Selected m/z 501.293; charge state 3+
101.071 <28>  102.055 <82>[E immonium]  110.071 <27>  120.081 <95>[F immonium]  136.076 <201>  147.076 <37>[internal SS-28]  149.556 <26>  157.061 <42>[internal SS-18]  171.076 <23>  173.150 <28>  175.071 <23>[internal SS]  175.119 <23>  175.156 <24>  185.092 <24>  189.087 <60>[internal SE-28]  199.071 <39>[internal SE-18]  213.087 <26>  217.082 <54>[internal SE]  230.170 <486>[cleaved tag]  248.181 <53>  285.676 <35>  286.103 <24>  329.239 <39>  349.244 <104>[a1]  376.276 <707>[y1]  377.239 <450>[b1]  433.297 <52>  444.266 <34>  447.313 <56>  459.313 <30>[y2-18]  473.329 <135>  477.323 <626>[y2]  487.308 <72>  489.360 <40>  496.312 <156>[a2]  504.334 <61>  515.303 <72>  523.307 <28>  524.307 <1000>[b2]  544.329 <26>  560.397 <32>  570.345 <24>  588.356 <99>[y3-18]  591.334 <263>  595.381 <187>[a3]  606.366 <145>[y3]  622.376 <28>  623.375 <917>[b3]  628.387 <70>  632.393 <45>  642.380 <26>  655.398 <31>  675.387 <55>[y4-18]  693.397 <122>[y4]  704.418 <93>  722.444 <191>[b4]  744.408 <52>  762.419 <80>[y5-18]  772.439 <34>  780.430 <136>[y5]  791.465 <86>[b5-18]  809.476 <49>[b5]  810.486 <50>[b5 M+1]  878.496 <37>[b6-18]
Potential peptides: {"[TMT6plex]-FFVVSSETK[TMT6plex]": "99%"}
Elemental formula: C65[13C]8H114N12[15N]2O19; Backbone bonds with an ion: 8 of 8; Protein: Basigin (BSG, A0A0B8RT65); Protein positions: 158-166; Neutral mass: 1500.857 Da

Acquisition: Biological source: Sus scrofa domesticus. Recorded for this sample: strain: Large White; material: myocardial tissue. The peptides come from proteins digested with trypsin. How were the spectra acquired? On Orbitrap Fusion, using HCD.